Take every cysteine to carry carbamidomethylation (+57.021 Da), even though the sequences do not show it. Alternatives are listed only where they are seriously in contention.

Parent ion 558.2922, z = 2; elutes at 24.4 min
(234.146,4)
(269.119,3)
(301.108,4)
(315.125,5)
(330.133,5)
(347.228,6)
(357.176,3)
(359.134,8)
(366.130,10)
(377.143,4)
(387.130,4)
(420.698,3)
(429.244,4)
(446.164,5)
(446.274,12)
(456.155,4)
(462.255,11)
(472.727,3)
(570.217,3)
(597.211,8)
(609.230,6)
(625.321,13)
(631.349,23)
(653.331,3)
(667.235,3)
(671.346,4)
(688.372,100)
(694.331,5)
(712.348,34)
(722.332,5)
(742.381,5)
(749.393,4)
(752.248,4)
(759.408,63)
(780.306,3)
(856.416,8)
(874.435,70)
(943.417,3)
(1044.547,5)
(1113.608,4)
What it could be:
1. AGLDAGGQSALR (0.99)
Modifications: none
Calculated mass: 1114.5731 Da
Mass error: -2.9 ppm
Explained intensity: 61%
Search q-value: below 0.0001
Measured neutral mass: 1114.570 Da
Order not shown by the fragments: G2-L3, G7-Q8, S9-R12
What each peak is:
* 357.176 = b4+
* 429.244 = y4-NH3+
* 446.274 = y4+
* 631.349 = y6+
* 671.346 = y7-NH3+
* 688.372 = y7+
* 742.381 = y8-NH3+
* 759.408 = y8+
* 874.435 = y9+
* 1044.547 = y11+

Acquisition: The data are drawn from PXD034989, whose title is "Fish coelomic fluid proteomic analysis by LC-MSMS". The study characterises the proteome of rainbow trout coelomic fluid and looks for proteins that explain why salmonid eggs stay viable after ovulation. Coelomic fluid from three salmonid species was compared with ovarian fluid from non-salmonid fishes. Rainbow trout coelomic fluid was also fractionated by gel filtration and anion exchange, and the fractions that preserved egg viability were analysed. The peptides result from digestion with trypsin. Data acquired on timsTOF Pro.